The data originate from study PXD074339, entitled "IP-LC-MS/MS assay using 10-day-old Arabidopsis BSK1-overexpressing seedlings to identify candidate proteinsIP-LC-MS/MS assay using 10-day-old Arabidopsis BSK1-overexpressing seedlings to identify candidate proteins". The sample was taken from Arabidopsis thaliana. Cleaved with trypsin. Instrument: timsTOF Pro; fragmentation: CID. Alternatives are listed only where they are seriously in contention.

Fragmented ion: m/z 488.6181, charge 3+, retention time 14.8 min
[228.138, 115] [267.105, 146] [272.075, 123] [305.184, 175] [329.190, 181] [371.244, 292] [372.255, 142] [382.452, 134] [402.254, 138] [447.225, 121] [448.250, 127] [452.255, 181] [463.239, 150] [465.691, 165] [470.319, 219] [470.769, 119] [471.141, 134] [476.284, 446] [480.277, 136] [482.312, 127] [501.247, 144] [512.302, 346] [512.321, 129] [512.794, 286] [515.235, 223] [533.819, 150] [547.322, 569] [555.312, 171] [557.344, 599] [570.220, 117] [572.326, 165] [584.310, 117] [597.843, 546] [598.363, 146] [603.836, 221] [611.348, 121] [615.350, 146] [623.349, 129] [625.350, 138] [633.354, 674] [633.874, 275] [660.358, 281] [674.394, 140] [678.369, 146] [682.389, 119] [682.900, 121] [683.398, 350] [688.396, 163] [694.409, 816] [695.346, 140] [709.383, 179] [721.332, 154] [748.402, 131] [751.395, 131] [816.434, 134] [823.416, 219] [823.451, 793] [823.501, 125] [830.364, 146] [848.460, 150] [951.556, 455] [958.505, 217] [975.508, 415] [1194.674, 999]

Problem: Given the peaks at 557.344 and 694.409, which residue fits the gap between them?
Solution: Gap: 137.065 | Match: histidine (H) | Residue mass: 137.059

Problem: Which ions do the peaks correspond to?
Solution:
1194.674 → y11+
694.409 → y6+
823.451 → y7+
633.354 → y12++
557.344 → y5+
547.322 → y10++
597.843 → y11++
951.556 → y8+
476.284 → y8++
371.244 → y3+
470.319 → y4+
674.394 → y13-NH3++
682.900 → y13++

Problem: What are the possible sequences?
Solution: VVATAAKEHSVPVR
Match probability: 0.99

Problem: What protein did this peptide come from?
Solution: Hydroxymethylglutaryl-CoA lyase, mitochondrial (HMGCL, O81027), residues 287 to 300; it is shared, with other genes numbering 5.

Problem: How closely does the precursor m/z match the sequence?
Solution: The theoretical m/z is 488.6158, which gives an error of +4.7 ppm.

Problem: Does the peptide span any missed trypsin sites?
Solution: The number of missed sites is 1: after K7.

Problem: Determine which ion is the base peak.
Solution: Identity of m/z 1194.674: y11+ - the last 11 residues (TAAKEHSVPVR), charge 1+.